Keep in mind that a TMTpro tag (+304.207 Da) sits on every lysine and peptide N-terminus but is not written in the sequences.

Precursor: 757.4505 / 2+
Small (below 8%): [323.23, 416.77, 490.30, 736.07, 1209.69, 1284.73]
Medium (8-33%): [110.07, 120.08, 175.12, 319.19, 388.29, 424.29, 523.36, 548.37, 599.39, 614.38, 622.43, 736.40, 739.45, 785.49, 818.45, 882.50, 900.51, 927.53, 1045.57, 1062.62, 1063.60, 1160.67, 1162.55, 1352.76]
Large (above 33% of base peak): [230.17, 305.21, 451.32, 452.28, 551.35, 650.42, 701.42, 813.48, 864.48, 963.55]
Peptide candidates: {"FVVYSYK": "secure"}
Modifications: only the fixed ones; Elemental formula: C62[13C]14H114N10[15N]4O17; Calculated monoisotopic mass: 1512.8837 Da; Share of listed intensity explained: 70%; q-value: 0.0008; Source protein: Glia maturation factor gamma (Gmfg, Q9ERL7); Protein's organism: Mus musculus; Stretches of unproven order: none
Labelled peaks:
y(1) 451.32
y(2) 614.38
y(3) 701.42
y(4) 864.48
y(5) 963.55
y(6) 1062.62
b(1) 452.28
b(2) 551.35
b(3) 650.42
b(4) 813.48
b(5) 900.51
b(5)-H2O 882.50
b(6)-H2O 1045.57
a(1) 424.29
a(2) 523.36
a(3) 622.43
a(4) 785.49
imm F 120.08
whole tag 305.21

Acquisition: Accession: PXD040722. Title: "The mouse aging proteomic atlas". The origin of the sample is Mus musculus. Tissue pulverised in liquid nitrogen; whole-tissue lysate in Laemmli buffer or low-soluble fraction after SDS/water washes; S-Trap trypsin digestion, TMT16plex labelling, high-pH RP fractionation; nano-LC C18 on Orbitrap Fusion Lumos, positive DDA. Sample details: strain: C57BL/6J; genotype: wild type; mixed in run: ages 6, 15, 24 and 30 months. Digested with trypsin. Spectrometer: Orbitrap Fusion Lumos.